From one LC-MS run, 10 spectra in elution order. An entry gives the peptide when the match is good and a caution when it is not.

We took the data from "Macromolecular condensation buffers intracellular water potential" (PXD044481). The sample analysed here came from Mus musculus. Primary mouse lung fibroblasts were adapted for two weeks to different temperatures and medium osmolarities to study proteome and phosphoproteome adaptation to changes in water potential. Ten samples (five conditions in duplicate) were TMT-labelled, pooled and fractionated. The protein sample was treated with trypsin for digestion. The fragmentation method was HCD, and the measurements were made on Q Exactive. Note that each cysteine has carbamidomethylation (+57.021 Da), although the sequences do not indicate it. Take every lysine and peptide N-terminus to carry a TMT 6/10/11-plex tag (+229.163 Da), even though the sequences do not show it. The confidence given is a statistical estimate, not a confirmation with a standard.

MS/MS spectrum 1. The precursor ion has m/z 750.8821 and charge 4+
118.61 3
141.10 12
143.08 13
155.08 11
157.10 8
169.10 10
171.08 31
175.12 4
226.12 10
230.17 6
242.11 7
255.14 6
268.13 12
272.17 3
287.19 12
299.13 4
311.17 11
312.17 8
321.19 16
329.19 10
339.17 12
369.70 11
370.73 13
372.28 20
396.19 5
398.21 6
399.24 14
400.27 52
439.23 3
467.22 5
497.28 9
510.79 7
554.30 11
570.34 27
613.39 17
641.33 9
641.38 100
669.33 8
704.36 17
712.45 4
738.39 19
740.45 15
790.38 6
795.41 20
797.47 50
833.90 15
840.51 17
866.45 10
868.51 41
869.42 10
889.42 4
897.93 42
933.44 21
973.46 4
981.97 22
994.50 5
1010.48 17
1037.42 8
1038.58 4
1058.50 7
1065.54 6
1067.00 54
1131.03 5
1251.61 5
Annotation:
141.10	PA-28 internal
143.08	AA internal
155.08	GP internal
157.10	VG internal
169.10	PA internal
171.08	P[+15.9949]G internal
175.12	y1
226.12	GPA internal
230.17	cleaved tag
242.11	P[+15.9949]GA internal
255.14	y2-17
268.13	P[+15.9949]GP internal
272.17	y2
287.19	b1
299.13	GAP[+15.9949]G internal
312.17	y3-17
329.19	y3
339.17	AP[+15.9949]GP internal
369.70	y8^2
372.28	a2
396.19	P[+15.9949]GPAG internal
398.21	y9^2
400.27	b2
467.22	P[+15.9949]GPAGA internal
497.28	y5
554.30	y6
570.34	b4
613.39	a5
641.33	y7
641.38	b5
704.36	y16^2
712.45	a6
738.39	y8
740.45	b6
790.38	y18^2
795.41	y9
797.47	b7
833.90	y19^2
840.51	a8
866.45	y10
868.51	b8
869.42	y20^2
889.42	y21-17^2
897.93	y21^2
933.44	y22^2
973.46	y23-17^2
981.97	y23^2
994.50	y12
1010.48	y24^2
1038.58	b10
1058.50	y25-17^2
1065.54	y13
1067.00	y25^2
1131.03	y27^2
1251.61	y15
Sequences that fit:
1) GIP[+15.9949]GAVGAP[+15.9949]GPAGASGDRGEAGAAGPSGPAGPR (confidence 0.75)
2) something unlisted (confidence 0.25)

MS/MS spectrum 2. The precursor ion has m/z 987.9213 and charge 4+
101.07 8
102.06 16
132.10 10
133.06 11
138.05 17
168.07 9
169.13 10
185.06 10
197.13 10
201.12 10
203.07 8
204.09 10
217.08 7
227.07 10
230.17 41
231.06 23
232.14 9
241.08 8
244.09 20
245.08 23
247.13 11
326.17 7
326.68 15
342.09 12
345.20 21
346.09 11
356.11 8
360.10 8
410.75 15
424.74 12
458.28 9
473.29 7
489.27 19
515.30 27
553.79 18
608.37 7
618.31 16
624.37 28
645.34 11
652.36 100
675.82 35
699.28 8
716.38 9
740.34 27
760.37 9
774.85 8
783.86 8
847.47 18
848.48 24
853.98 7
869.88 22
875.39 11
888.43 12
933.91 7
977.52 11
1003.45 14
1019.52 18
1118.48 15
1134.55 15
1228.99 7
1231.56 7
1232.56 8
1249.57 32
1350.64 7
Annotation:
101.07	imm Q
102.06	imm E
132.10	y1
169.13	PV-28 internal
197.13	PV internal
203.07	DD-28 internal
217.08	ES internal
227.07	ED-18 internal
230.17	cleaved tag
231.06	DD internal
244.09	DQ internal
245.08	ED internal
247.13	y2
326.17	PVE internal
326.68	b4^2
342.09	EDD-18 internal
345.20	b1
346.09	DDD internal
360.10	EDD internal
424.74	b6^2
458.28	b2
473.29	DK internal
489.27	b7^2
515.30	b3
553.79	b8^2
618.31	b9^2
624.37	a4
645.34	DGDK internal
652.36	b4
675.82	b10^2
699.28	PVEEED internal
716.38	DKDQ internal
740.34	b11^2
774.85	b12-18^2
783.86	b12^2
847.47	y5
848.48	b6
869.88	b14^2
933.91	b15^2
977.52	b7
1019.52	y7
1134.55	y8
1231.56	y9-18
1232.56	y9-18 isotope
1249.57	y9
1350.64	b10
Sequences that fit:
1) DLGHPVEEEDESGDQEDDDDEIDDGDKDQDI as its M+2 isotope (confidence 0.99)
Cleavages seen: 19 of 30
From protein: General vesicular transport factor p115 (Uso1, Q9Z1Z0)

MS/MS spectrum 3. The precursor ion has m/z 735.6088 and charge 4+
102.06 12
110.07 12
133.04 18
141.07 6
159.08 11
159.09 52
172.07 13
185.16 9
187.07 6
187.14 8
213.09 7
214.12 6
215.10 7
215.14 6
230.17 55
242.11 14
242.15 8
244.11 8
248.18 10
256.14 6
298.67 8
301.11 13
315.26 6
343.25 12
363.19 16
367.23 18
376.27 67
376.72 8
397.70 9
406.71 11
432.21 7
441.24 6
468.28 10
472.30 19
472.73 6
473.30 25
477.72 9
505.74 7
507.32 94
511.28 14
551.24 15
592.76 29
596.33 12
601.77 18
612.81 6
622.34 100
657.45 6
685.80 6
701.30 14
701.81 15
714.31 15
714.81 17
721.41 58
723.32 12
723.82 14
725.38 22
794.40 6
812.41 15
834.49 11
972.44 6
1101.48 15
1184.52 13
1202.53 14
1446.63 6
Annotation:
102.06	imm E
110.07	imm H
133.04	imm C(cam)
141.07	TG-18 internal
159.08	TG internal
159.09	imm W
172.07	NG internal
187.07	GE internal
187.14	TL-28 internal
214.12	VN internal
215.10	VD internal
215.14	TL internal
230.17	cleaved tag
244.11	WG internal
298.67	b3^2
301.11	NGE internal
363.19	b4^2
367.23	b1
376.27	y1
397.70	b5-18^2
406.71	b5^2
468.28	b2
477.72	b6-18^2
507.32	y2
551.24	b7^2
592.76	b8-18^2
596.33	b3
601.77	b8^2
622.34	y3
685.80	b9-18^2
714.31	b10-18^2
714.81	b10-18^2 isotope
721.41	y4
723.32	b10^2
723.82	b10^2 isotope
725.38	b4
794.40	b5-18
812.41	b5
834.49	y5
972.44	b6
1101.48	b7
1184.52	b8-18
1202.53	b8
Sequences that fit:
1) HTQESCETWGVNGETGTLVDMK as its M+2 isotope (confidence 0.90)
2) HTQESCETWGVN[+0.9840]GETGTLVDMK as its M+1 isotope (confidence 0.10)
Cleavages seen: 14 of 21
From protein: T-complex protein 1 subunit gamma (Cct3, P80318)

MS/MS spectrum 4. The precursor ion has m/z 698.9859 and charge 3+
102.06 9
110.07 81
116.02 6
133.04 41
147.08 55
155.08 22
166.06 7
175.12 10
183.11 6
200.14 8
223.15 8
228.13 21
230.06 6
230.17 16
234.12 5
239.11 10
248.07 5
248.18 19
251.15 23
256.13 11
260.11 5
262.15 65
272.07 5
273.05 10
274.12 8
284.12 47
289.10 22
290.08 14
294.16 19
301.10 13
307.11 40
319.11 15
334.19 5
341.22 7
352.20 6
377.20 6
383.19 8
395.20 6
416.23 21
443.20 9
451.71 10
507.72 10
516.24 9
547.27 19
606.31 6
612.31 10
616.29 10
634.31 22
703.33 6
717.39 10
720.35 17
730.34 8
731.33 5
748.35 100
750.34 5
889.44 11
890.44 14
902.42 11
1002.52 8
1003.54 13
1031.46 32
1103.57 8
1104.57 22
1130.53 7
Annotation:
102.06	imm E
133.04	imm C(cam)
147.08	y1
230.17	cleaved tag
284.12	PGE internal
289.10	y2-18
290.08	y2-17
301.10	CSA-18 internal
307.11	y2
319.11	CSA internal
341.22	LNL internal
383.19	PGEV internal
416.23	b2
547.27	b3
606.31	a4
616.29	b4-18
634.31	b4
720.35	a5
730.34	b5-18
731.33	b5-17
748.35	b5
902.42	b7
1031.46	b8
1130.53	b9
Sequences that fit:
1) GEMSNPGEVCSALNLCQ (confidence 0.99)
Cleavages seen: 9 of 16
From protein: Prosaposin (Psap, Q61207)

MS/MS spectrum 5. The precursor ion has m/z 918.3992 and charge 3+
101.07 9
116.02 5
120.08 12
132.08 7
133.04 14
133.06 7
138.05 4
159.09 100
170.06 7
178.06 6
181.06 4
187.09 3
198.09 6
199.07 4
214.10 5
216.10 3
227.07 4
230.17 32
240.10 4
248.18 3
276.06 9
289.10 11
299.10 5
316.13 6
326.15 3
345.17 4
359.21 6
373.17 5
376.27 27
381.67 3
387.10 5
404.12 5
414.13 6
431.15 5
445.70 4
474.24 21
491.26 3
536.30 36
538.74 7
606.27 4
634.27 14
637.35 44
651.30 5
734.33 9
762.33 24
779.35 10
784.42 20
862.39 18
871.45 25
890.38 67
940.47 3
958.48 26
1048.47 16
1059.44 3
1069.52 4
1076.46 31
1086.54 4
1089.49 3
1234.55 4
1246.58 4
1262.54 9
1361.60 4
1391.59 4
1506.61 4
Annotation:
101.07	imm Q
120.08	imm F
133.04	imm C(cam)
159.09	imm W
198.09	QS-18 internal
216.10	QS internal
230.17	cleaved tag
276.06	DC internal
289.10	CQ internal
316.13	WE internal
345.17	WW-28 internal
359.21	b1
373.17	WW internal
376.27	y1
404.12	DCQ internal
431.15	WED internal
474.24	b2
536.30	y2
606.27	a3
634.27	b3
637.35	y3
734.33	a4
762.33	b4
784.42	y4
862.39	a5
871.45	y5
890.38	b5
940.47	y6-18
958.48	y6
1048.47	a6
1059.44	b6-17
1069.52	y7-17
1076.46	b6
1086.54	y7
1234.55	a7
1246.58	y8
1262.54	b7
1361.60	y9
1391.59	b8
1506.61	b9
Sequences that fit:
1) EDCQQWWEDCQSSFTCK as its M+1 isotope (confidence 0.99)
Cleavages seen: 16 of 16
From protein: Folate receptor alpha (Folr1, P35846)

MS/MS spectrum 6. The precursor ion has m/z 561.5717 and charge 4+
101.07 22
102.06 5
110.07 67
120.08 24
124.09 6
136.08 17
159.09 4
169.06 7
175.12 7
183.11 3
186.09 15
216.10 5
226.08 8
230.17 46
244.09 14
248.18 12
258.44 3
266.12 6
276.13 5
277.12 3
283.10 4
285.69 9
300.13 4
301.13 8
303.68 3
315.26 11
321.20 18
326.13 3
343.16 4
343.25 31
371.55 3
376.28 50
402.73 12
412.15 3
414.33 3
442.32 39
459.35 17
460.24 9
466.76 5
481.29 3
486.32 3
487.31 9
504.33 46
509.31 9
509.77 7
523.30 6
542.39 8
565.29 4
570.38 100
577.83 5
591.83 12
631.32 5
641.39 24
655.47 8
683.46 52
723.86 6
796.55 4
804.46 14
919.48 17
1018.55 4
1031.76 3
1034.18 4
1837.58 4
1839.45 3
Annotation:
101.07	imm Q
102.06	imm E
110.07	imm H
136.08	imm Y
186.09	GQ internal
216.10	NE-28 internal
226.08	NE-18 internal
230.17	cleaved tag
244.09	NE internal
266.12	HQ internal
300.13	GQN internal
301.13	YH internal
315.26	a1
321.20	y3^2
343.16	NEV internal
343.25	b1
376.28	y1
402.73	y4^2
414.33	a2
442.32	b2
460.24	y5^2
486.32	y2-18
487.31	y2-17
504.33	y2
509.77	y6^2
542.39	a3
565.29	y7-18^2
570.38	b3
631.32	y8^2
641.39	y3
655.47	a4
683.46	b4
723.86	y10^2
796.55	b5
804.46	y4
919.48	y5
1018.55	y6
Sequences that fit:
1) IVQLLGQNEVDYHQK as its M+1 isotope (confidence 0.99)
Cleavages seen: 12 of 14
From protein: Uridine-cytidine kinase 2 (Uck2, Q99PM9)

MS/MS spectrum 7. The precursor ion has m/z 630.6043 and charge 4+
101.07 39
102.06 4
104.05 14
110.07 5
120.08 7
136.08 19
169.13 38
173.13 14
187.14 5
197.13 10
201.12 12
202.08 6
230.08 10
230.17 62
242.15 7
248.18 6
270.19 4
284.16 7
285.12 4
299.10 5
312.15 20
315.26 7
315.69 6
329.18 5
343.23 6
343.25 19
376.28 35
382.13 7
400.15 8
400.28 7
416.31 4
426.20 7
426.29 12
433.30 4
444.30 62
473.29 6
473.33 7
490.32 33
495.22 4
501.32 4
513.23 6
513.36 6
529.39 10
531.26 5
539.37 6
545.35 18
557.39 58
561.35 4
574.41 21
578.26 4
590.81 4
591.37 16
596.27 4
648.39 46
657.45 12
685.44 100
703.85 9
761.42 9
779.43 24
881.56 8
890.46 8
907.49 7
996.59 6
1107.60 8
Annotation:
101.07	imm Q
104.05	imm M
169.13	PV-28 internal
173.13	IS-28 internal
197.13	PV internal
201.12	IS internal
202.08	NS internal
230.08	DN internal
230.17	cleaved tag
242.15	LQ internal
312.15	PVD internal
315.26	a1
315.69	y4-18^2
329.18	SLQ internal
343.25	b1
376.28	y1
416.31	a2
426.20	PVDN internal
426.29	b2-18
444.30	b2
473.29	y2-17
490.32	y2
513.23	PVDNS internal
529.39	a3
539.37	b3-18
557.39	b3
591.37	y3
648.39	y4
657.45	a4
685.44	b4
761.42	y5-18
779.43	y5
881.56	b6
890.46	y6-17
907.49	y6
996.59	b7
1107.60	y8
Sequences that fit:
1) LTLQPVDNSTISLQMGTNK as its M+1 isotope (confidence 0.98)
Cleavages seen: 13 of 18
From protein: Calponin-3 (Cnn3, Q9DAW9)

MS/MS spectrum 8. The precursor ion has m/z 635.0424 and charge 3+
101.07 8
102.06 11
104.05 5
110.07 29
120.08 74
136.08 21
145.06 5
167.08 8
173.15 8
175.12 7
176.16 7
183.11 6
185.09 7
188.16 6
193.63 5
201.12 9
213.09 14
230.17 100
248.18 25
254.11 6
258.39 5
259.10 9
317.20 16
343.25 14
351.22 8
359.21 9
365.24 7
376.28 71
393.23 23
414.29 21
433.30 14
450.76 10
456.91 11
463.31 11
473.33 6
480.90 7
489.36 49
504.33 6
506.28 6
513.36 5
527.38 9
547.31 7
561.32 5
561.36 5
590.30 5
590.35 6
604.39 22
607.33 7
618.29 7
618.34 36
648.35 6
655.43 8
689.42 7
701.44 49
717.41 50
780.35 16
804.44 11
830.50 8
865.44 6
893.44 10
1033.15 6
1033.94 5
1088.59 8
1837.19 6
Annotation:
136.08	imm Y
230.17	cleaved tag
259.10	SGN internal
351.22	y4^2
365.24	a1
376.28	y1
393.23	b1
489.36	y2
547.31	b3
590.35	a4
604.39	y3
618.34	b4
689.42	a5
701.44	y4
717.41	b5
830.50	b6
1088.59	b9
Sequences that fit:
1) YPGAVLSGNLPDLK as its M+1 isotope (confidence 0.99)
Cleavages seen: 10 of 13
From protein: Vacuolar protein sorting 13D (Vps13d, B1ART2)

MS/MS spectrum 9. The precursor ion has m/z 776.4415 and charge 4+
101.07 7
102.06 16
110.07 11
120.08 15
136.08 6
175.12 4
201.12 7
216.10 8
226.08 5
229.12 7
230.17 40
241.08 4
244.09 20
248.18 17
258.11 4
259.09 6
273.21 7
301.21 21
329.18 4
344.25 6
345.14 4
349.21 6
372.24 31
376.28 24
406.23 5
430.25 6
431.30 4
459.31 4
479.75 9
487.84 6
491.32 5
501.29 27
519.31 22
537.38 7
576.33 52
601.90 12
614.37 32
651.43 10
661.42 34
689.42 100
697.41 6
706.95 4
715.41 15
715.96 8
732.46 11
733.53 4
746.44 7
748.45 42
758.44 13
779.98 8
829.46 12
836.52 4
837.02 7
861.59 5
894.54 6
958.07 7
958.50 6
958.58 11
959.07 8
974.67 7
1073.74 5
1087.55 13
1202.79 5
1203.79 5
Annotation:
101.07	imm Q
102.06	imm E
230.17	cleaved tag
244.09	GAD internal
329.18	LTN internal
345.14	TNE internal
376.28	y1
430.25	b2
431.30	y3^2
487.84	y4^2
501.29	b3
537.38	y5^2
601.90	y6^2
614.37	b4
651.43	y7^2
697.41	b5-18
706.95	y8-17^2
715.41	b5
733.53	y2
779.98	y9^2
829.46	b6
836.52	y10^2
837.02	y10^2 isotope
861.59	y3
958.07	y13^2
958.50	b7
974.67	y4
1073.74	y5
1087.55	b8
1202.79	y6
1203.79	y6 isotope
Sequences that fit:
1) EAALTNEEVGADLEQVEVLQKK as its M+2 isotope (confidence 0.98)
Cleavages seen: 17 of 21
From protein: Spectrin alpha chain, non-erythrocytic 1 (Sptan1, P16546)

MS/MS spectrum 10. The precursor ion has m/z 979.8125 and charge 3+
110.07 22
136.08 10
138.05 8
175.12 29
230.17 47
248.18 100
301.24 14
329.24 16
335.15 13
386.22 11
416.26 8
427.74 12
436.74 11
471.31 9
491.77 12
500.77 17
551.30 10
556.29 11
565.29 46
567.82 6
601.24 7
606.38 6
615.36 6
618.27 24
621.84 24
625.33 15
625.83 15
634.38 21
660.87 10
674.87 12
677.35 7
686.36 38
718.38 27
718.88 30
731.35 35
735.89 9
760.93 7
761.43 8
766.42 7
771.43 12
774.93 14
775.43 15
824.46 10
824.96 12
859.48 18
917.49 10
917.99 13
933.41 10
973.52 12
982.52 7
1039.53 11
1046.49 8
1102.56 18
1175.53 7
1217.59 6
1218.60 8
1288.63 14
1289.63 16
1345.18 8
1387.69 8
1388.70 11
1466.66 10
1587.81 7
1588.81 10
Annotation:
110.07	imm H
136.08	imm Y
175.12	y1
230.17	cleaved tag
335.15	y2
386.22	b5^2
427.74	b6-18^2
436.74	b6^2
471.31	b3
491.77	b7-18^2
500.77	b7^2
556.29	b8-18^2
565.29	b8^2
601.24	y5-17
606.38	a4
618.27	y5
621.84	b9^2
634.38	b4
677.35	b10-18^2
686.36	b10^2
731.35	y6
735.89	b11^2
771.43	b5
933.41	y8
1046.49	y9
1175.53	y10
1466.66	y12
Sequences that fit:
1) ALGYHTQELEVYQELSDLPGECR as its M+1 isotope (confidence 0.99)
Cleavages seen: 16 of 22
From protein: Tetratricopeptide repeat protein 28 (Ttc28, Q80XJ3)